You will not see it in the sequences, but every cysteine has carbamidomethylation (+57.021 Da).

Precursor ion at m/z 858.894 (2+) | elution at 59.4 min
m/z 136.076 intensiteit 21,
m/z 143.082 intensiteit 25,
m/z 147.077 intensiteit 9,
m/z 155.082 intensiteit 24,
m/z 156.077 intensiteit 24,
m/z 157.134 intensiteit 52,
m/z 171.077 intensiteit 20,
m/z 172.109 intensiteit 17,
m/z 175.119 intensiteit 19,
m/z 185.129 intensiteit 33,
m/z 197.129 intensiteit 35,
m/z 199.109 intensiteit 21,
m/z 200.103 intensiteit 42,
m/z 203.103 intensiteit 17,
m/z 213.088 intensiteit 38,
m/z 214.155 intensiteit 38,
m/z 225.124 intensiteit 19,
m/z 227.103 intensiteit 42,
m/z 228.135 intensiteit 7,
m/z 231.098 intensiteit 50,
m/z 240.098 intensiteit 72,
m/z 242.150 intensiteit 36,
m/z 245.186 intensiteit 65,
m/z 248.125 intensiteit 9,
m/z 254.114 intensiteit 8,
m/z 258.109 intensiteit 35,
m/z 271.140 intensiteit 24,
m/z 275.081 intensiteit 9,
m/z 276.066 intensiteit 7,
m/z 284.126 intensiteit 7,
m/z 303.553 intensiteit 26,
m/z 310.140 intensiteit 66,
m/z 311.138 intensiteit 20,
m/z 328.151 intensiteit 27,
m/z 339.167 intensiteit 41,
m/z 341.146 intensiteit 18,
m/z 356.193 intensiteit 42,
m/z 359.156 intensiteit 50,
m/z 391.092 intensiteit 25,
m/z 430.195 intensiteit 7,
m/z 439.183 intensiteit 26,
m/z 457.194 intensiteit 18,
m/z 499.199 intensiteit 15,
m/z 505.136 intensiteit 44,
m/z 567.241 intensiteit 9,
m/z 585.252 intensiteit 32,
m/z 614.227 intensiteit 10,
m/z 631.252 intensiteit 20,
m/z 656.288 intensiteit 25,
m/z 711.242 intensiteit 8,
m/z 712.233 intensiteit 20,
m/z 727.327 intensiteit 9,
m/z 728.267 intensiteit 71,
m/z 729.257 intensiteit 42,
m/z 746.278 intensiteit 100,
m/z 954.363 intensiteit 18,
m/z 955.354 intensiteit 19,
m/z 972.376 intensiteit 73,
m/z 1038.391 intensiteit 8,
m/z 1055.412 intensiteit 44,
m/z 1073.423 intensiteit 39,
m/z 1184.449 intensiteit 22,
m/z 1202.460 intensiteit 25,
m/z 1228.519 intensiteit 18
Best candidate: QLNCDDPETEQAALL [firm, 99%]
Backbone bonds with an ion: 8 of 14
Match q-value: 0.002
Protein match: Alpha-2-HS-glycoprotein (AHSG, A0A5F5Q0V8)
Neutral mass: 1715.773 Da
Stretches of unproven order: Q1-L2, C4-D5, P7-E8, Q11-A13
Ion assignments:
m/z 136.076 intensiteit 21 = none,
m/z 143.082 intensiteit 25 = none,
m/z 147.077 intensiteit 9 = none,
m/z 155.082 intensiteit 24 = none,
m/z 156.077 intensiteit 24 = none,
m/z 157.134 intensiteit 52 = none,
m/z 171.077 intensiteit 20 = none,
m/z 172.109 intensiteit 17 = none,
m/z 175.119 intensiteit 19 = none,
m/z 185.129 intensiteit 33 = none,
m/z 197.129 intensiteit 35 = none,
m/z 199.109 intensiteit 21 = none,
m/z 200.103 intensiteit 42 = none,
m/z 203.103 intensiteit 17 = none,
m/z 213.088 intensiteit 38 = none,
m/z 214.155 intensiteit 38 = a2,
m/z 225.124 intensiteit 19 = b2-NH3,
m/z 227.103 intensiteit 42 = none,
m/z 228.135 intensiteit 7 = none,
m/z 231.098 intensiteit 50 = none,
m/z 240.098 intensiteit 72 = none,
m/z 242.150 intensiteit 36 = b2,
m/z 245.186 intensiteit 65 = y2,
m/z 248.125 intensiteit 9 = none,
m/z 254.114 intensiteit 8 = none,
m/z 258.109 intensiteit 35 = none,
m/z 271.140 intensiteit 24 = internal QAA,
m/z 275.081 intensiteit 9 = none,
m/z 276.066 intensiteit 7 = none,
m/z 284.126 intensiteit 7 = none,
m/z 303.553 intensiteit 26 = none,
m/z 310.140 intensiteit 66 = internal PET-H2O,
m/z 311.138 intensiteit 20 = none,
m/z 328.151 intensiteit 27 = internal PET,
m/z 339.167 intensiteit 41 = b3-NH3,
m/z 341.146 intensiteit 18 = internal TEQ-H2O,
m/z 356.193 intensiteit 42 = b3,
m/z 359.156 intensiteit 50 = internal TEQ,
m/z 391.092 intensiteit 25 = internal CDD,
m/z 430.195 intensiteit 7 = internal TEQA,
m/z 439.183 intensiteit 26 = none,
m/z 457.194 intensiteit 18 = internal PETE,
m/z 499.199 intensiteit 15 = b4-NH3,
m/z 505.136 intensiteit 44 = internal NCDD,
m/z 567.241 intensiteit 9 = none,
m/z 585.252 intensiteit 32 = internal PETEQ,
m/z 614.227 intensiteit 10 = b5-NH3,
m/z 631.252 intensiteit 20 = b5,
m/z 656.288 intensiteit 25 = internal PETEQA,
m/z 711.242 intensiteit 8 = none,
m/z 712.233 intensiteit 20 = none,
m/z 727.327 intensiteit 9 = none,
m/z 728.267 intensiteit 71 = b6-H2O,
m/z 729.257 intensiteit 42 = b6-NH3,
m/z 746.278 intensiteit 100 = b6,
m/z 954.363 intensiteit 18 = b8-H2O,
m/z 955.354 intensiteit 19 = b8-NH3,
m/z 972.376 intensiteit 73 = b8,
m/z 1038.391 intensiteit 8 = none,
m/z 1055.412 intensiteit 44 = b9-H2O,
m/z 1073.423 intensiteit 39 = b9,
m/z 1184.449 intensiteit 22 = b10-H2O,
m/z 1202.460 intensiteit 25 = b10,
m/z 1228.519 intensiteit 18 = none

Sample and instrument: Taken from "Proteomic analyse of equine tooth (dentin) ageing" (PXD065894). Sample organism: Equus caballus. Dentin powder decalcified with EDTA, then guanidine hydrochloride extraction, dialysis, trypsin digestion, C18 ZipTip desalting; nano-LC C18 90 min gradient, Q Exactive HF DDA top16 HCD, label-free quantification. Sample details: material: dentin. Protease used: trypsin. Data were collected on Q Exactive HF.